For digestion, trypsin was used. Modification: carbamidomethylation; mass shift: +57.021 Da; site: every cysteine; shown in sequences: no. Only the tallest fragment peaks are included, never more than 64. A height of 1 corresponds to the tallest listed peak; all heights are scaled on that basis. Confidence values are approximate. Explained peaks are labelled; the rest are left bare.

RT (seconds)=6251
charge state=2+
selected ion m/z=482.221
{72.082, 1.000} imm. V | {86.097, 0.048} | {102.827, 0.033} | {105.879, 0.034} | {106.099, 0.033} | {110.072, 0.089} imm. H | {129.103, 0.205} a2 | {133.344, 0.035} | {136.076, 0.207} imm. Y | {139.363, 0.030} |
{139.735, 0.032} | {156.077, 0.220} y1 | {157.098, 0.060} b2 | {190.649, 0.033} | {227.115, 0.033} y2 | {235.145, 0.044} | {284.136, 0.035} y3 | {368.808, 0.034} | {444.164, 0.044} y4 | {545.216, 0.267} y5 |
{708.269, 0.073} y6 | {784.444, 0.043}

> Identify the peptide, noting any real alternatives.
VGVYTCGAH (confidence 99%)

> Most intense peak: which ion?
The peak at m/z 72.082 is assigned to imm. V, which represents the immonium ion of valine.

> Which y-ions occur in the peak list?
y1, y2, y3, y4, y5 and y6.

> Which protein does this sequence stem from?
Cytosol aminopeptidase (pepA, O25294, Helicobacter pylori), residues 91 to 99.